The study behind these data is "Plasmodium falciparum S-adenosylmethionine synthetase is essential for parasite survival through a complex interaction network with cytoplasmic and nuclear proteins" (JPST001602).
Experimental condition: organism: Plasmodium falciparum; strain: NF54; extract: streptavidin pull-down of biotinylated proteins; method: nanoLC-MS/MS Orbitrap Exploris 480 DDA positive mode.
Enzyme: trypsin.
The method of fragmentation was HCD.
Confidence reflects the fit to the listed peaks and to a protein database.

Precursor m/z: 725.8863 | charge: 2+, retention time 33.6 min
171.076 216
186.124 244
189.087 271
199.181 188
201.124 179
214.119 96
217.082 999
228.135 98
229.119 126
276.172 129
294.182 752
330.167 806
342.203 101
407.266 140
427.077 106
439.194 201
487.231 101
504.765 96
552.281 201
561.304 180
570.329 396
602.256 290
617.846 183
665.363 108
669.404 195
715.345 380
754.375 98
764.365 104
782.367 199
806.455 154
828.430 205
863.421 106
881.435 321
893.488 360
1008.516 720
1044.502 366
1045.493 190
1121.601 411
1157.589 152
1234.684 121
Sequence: TDLLDSHVYIFK - 99%
Modifications: none
Theoretical neutral mass: 1449.7504 Da
Error: +5.3 ppm
Share of listed intensity explained: 77%
Cleavages seen: 9 of 11
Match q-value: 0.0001
Measured neutral mass: 1449.758 Da
Residues whose order the peaks leave open: T1-D2, F11-K12
Labelled peaks:
m/z 294.18: y2
m/z 407.27: y3
m/z 570.33: y4
m/z 669.40: y5
m/z 806.46: y6
m/z 893.49: y7
m/z 1008.52: y8
m/z 504.77: y8++
m/z 1121.60: y9
m/z 561.30: y9++
m/z 1234.68: y10
m/z 617.85: y10++
m/z 217.08: b2
m/z 330.17: b3
m/z 782.37: b7
m/z 881.44: b8
m/z 1044.50: b9
m/z 1157.59: b10
m/z 276.17: y2-H2O
m/z 764.37: b7-H2O
m/z 863.42: b8-H2O
m/z 189.09: a2
m/z 754.38: a7
m/z 201.12: int DL-CO
m/z 229.12: int DL
m/z 342.20: int DLL
m/z 439.19: int DSHV
m/z 487.23: int SHVY